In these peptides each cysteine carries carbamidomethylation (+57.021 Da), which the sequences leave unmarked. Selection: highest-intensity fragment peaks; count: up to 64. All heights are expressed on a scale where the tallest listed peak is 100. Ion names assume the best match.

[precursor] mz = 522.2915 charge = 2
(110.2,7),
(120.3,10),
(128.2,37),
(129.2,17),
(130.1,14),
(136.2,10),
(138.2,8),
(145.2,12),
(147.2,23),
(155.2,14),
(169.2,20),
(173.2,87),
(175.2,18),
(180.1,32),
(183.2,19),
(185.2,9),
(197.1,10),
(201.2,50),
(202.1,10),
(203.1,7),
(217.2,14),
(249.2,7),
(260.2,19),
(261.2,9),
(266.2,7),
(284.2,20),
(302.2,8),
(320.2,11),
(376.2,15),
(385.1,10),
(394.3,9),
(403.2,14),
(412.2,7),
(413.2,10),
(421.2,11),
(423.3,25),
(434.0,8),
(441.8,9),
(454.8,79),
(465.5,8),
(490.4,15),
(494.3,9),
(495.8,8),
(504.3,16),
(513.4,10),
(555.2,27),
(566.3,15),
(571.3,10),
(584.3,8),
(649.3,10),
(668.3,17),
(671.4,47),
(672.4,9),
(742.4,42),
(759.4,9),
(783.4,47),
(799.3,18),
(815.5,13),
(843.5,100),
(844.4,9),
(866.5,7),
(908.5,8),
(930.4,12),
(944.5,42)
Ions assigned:
ion	m/z
y1 +K	147.2
y2 +I	260.2
y3 +Y	423.3
y5 +FT	671.4
y6 +A	742.4
y7 +T	843.5
y8 +T	944.5
b2 +VT	201.2
b3 +T	302.2
b2-H2O	183.2
b3-H2O	284.2
a2	173.2
precursor-H2O++	513.4
imm. Y	136.2
y5 13C	672.4
y7 13C	844.4
Match: VTTAFTYIK (confident, 99%)
Calculated mass: 1042.5699 Da
Bond coverage: 7 of 8
Precursor neutral mass: 1042.568 Da

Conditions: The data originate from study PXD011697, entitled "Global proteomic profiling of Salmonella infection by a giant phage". Source species: Salmonella phage SPN3US. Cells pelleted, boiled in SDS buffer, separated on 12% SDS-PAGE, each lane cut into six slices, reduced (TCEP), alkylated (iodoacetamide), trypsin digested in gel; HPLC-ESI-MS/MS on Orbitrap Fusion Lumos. The protease used was trypsin. The spectra were recorded on Orbitrap Fusion Lumos. Low-resolution MS/MS; allow 0.5 m/z on fragment masses.